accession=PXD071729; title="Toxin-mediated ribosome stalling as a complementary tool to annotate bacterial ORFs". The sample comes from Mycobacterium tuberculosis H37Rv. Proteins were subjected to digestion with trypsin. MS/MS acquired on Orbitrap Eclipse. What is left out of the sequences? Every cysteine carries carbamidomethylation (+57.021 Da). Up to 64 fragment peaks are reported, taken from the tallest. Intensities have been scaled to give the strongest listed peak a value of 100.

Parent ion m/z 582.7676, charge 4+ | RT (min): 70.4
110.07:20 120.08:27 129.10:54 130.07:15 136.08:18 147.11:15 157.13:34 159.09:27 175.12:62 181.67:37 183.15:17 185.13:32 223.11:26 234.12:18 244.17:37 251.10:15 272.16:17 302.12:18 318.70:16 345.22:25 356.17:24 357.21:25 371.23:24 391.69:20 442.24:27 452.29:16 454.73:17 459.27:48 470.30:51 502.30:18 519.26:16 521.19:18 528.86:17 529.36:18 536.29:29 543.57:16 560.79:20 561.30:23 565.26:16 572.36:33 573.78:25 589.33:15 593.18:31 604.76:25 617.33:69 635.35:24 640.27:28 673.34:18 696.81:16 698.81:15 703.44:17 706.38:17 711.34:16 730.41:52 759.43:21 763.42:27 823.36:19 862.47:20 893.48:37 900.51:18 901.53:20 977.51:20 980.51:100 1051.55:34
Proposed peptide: GAPHTAQCLLASDW[Dioxidation]DHPYTR, probability 35%
Fragment ions:
110.07 20 immonium H
120.08 27 none
129.10 54 none
130.07 15 none
136.08 18 immonium Y
147.11 15 none
157.13 34 none
159.09 27 immonium W
175.12 62 y1
181.67 37 none
183.15 17 none
185.13 32 none
223.11 26 none
234.12 18 none
244.17 37 none
251.10 15 none
272.16 17 none
302.12 18 none
318.70 16 none
345.22 25 none
356.17 24 none
357.21 25 none
371.23 24 none
391.69 20 none
442.24 27 none
452.29 16 none
454.73 17 none
459.27 48 none
470.30 51 none
502.30 18 none
519.26 16 y4-NH3
521.19 18 none
528.86 17 none
529.36 18 none
536.29 29 y4
543.57 16 none
560.79 20 b11²⁺
561.30 23 b11²⁺+i
565.26 16 none
572.36 33 none
573.78 25 none
589.33 15 none
593.18 31 none
604.76 25 y9²⁺
617.33 69 none
635.35 24 none
640.27 28 y10²⁺
673.34 18 y5
696.81 16 y11²⁺
698.81 15 none
703.44 17 none
706.38 17 none
711.34 16 none
730.41 52 none
759.43 21 none
763.42 27 none
823.36 19 b8
862.47 20 none
893.48 37 none
900.51 18 none
901.53 20 none
977.51 20 none
980.51 100 none
1051.55 34 none